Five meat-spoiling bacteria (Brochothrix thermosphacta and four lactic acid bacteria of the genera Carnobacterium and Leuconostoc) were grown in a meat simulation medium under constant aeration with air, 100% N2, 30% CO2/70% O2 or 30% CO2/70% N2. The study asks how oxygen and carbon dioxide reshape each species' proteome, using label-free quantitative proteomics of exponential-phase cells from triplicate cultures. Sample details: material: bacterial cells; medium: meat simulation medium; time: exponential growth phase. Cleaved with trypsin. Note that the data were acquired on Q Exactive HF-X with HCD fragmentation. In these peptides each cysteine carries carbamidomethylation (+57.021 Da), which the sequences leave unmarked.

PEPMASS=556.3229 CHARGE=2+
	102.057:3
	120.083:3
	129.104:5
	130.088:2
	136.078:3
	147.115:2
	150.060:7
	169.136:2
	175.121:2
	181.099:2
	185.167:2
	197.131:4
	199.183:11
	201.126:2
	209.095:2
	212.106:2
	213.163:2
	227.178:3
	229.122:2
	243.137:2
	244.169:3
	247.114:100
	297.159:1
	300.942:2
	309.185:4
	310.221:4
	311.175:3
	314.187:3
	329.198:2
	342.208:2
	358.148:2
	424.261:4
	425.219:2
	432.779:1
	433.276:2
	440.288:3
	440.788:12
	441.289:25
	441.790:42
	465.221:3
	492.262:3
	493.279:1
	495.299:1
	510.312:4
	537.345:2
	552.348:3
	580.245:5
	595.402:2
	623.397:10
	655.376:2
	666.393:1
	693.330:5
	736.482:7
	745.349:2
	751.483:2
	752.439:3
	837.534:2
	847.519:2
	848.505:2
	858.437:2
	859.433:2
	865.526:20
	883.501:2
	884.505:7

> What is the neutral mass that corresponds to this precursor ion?
Evaluating 2 × (m/z − 1.00728) gives 1110.631 Da.

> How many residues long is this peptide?
Peptide length = 10 residues.

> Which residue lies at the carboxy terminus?
Methionine, symbol M.

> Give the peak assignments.
* 150.060 = y1
* 247.114 = y2
* 314.187 = b3
* 510.312 = b5
* 623.397 = b6
* 736.482 = b7
* 865.526 = b8
* 358.148 = y3-H2O
* 297.159 = b3-NH3
* 493.279 = b5-NH3
* 847.519 = b8-H2O
* 848.505 = b8-NH3
* 424.261 = b8-H2O^2
* 595.402 = a6
* 837.534 = a8
* 169.136 = internal PV-CO
* 185.167 = internal VI-CO
* 197.131 = internal PV
* 199.183 = internal IL-CO
* 212.106 = internal NP
* 213.163 = internal VI
* 227.178 = internal IL
* 243.137 = internal LE
* 311.175 = internal NPV
* 552.348 = internal PVILE
* 102.057 = imm(E)

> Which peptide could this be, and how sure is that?
KANPVILEPM - 0.99

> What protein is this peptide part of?
Elongation factor G (fusA, A0A2R7ZU98, Carnobacterium divergens), residues 595 to 604; it is shared, with other genes numbering 1.

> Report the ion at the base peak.
m/z 247.114, ion y2, the last 2 residues (PM), charge 1+.

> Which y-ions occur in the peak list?
y1 and y2.